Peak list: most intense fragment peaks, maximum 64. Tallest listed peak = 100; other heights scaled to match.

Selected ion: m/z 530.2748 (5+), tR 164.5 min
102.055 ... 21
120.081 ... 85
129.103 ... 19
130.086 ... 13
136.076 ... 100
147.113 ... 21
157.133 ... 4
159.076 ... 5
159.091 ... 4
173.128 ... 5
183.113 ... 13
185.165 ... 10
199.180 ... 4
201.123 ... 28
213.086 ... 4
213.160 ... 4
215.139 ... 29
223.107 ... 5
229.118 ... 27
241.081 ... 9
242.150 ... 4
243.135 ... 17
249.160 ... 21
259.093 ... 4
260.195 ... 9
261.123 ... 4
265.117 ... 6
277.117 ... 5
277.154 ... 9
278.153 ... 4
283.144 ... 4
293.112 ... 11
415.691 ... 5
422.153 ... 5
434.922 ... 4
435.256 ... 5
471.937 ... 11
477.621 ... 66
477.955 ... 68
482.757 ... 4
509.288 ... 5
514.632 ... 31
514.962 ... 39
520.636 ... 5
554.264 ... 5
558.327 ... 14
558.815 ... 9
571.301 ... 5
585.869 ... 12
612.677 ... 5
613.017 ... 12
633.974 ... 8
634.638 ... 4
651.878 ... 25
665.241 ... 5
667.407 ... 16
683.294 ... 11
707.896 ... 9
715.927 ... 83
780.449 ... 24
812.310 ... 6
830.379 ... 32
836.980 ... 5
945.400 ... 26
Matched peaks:
y1 147.11
y9^2+ 585.87
y10^2+ 667.41
y11^2+ 715.93
y11^3+ 477.62
y12^2+ 780.45
y12^3+ 520.64
y13^3+ 558.33
y14^3+ 612.68
b2 293.11
b3 422.15
b5 665.24
b6 812.31
y1-H2O 129.10
y1-NH3 130.09
a2 265.12
int(VI-CO) 185.17
int(EV-CO) 201.12
int(VI) 213.16
int(LE-CO) 215.14
int(EV) 229.12
int(EE-H2O) 241.08
int(LE) 243.14
int(YL-CO) 249.16
int(EE) 259.09
int(PY) 261.12
int(YL) 277.15
immonium E 102.06
immonium F 120.08
immonium Y 136.08
y11^3+ isotope 477.96
Leading candidate: YEEENFYLEPYLKEVIRERK
Certainty: 99%
PTMs: none; Formula: C122H183N29O37; Monoisotopic mass: 2646.3330 Da; Error: +1.8 ppm; Cleavages seen: 10 of 19; Neutral mass: 2646.338 Da

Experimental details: Source organism: Homo sapiens. Conditions of this sample: material: colorectal tissue, microdissected cells (FFPE); clinical group: adenoma. The proteins underwent trypsin digestion. Fragmentation was carried out by HCD.